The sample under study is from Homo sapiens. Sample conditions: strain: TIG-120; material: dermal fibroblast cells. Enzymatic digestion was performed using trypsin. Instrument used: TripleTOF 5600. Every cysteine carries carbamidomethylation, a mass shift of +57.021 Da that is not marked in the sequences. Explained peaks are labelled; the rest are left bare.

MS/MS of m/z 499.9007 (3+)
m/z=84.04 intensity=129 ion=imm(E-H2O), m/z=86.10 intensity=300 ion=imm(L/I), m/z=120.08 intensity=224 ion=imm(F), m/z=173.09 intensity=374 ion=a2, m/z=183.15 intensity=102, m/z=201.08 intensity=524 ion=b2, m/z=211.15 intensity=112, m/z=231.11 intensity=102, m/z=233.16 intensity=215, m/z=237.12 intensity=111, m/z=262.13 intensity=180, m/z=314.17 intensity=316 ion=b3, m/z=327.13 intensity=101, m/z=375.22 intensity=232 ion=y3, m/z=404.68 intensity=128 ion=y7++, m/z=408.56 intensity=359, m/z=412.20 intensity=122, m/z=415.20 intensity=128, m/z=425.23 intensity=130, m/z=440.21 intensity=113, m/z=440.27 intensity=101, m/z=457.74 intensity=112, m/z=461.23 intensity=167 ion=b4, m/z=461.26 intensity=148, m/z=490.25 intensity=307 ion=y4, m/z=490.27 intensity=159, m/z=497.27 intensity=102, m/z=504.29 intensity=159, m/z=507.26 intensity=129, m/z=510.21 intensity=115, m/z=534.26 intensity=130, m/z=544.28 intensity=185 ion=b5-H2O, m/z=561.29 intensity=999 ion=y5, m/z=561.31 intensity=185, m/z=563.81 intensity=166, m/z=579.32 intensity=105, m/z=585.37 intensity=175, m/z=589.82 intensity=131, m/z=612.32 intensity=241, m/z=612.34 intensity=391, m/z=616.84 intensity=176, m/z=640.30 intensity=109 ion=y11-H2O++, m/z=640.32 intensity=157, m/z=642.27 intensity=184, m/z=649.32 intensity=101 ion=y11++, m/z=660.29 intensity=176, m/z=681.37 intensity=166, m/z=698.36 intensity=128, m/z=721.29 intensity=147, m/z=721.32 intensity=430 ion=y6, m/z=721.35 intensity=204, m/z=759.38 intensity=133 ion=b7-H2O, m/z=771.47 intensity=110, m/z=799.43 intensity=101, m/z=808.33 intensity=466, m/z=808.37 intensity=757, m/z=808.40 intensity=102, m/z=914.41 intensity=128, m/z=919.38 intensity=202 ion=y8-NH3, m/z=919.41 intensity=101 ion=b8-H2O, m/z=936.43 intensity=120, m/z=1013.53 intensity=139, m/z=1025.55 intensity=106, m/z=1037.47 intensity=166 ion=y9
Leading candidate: AELFTQSCADLDK
Match confidence: 0.99
Modifications: only the fixed ones | Error: -1.0 ppm | Intensity explained: 40% | Source protein: Spectrin beta chain, non-erythrocytic 1 (SPTBN1, Q01082) | Protein positions: 1382-1394 | Neutral mass: 1496.680 Da